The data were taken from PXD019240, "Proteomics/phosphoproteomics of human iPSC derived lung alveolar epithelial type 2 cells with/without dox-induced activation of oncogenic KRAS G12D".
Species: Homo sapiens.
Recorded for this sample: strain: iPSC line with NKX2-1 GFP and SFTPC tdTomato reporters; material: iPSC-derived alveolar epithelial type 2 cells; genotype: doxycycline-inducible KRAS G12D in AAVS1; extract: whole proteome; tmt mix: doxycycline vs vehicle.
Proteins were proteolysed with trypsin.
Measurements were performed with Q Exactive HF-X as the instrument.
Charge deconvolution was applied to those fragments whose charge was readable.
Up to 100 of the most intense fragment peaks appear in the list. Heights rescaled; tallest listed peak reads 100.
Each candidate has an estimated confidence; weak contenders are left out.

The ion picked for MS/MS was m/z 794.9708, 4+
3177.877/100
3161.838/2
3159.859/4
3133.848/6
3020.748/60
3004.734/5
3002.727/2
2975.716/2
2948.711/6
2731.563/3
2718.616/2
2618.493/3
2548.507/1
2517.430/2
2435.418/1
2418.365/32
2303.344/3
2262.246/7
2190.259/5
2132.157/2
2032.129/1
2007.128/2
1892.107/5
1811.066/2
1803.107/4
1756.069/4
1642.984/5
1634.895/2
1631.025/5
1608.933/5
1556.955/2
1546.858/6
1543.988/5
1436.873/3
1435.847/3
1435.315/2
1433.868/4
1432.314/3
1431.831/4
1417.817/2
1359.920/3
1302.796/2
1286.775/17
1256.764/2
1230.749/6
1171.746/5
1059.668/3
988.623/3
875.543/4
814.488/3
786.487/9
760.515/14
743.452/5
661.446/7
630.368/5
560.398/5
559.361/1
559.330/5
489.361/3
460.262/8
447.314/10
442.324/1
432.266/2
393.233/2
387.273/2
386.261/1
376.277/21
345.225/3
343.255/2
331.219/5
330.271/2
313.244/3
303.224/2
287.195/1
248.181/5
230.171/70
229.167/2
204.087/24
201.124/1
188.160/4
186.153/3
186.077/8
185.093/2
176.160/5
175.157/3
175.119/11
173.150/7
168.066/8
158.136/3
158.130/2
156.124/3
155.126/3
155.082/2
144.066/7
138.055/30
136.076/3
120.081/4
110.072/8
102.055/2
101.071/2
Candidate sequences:
1. [TMT6plex]-TEVALAK[TMT6plex]DMESPTK[TMT6plex]LDVTLAK[TMT6plex] - very strong, 99%
Modified residues: a TMT 6/10/11-plex tag on the N-terminus, a TMT 6/10/11-plex tag on K7, a TMT 6/10/11-plex tag on K14 and a TMT 6/10/11-plex tag on K21
Calculated monoisotopic mass: 3175.8549 Da
Error: -0.3 ppm
Explained intensity: 30%
Bonds covered: 18 of 20
Species: Homo sapiens
Assigned peaks: E immonium = 102.055 | cleaved tag = 230.171 | a1 = 303.224 | b1 = 331.219 | y1 = 376.277 | a2 = 432.266 | y2 = 447.314 | b2 = 460.262 | b3 = 559.330 | y3 = 560.398 | b4 = 630.368 | y4 = 661.446 | b5 = 743.452 | y5 = 760.515 | b6 = 814.488 | y6 = 875.543 | y7 = 988.623 | b7 = 1171.746 | b8 = 1286.775 | b9 = 1417.817 | y10 = 1543.988 | b10 = 1546.858 | y11 = 1631.025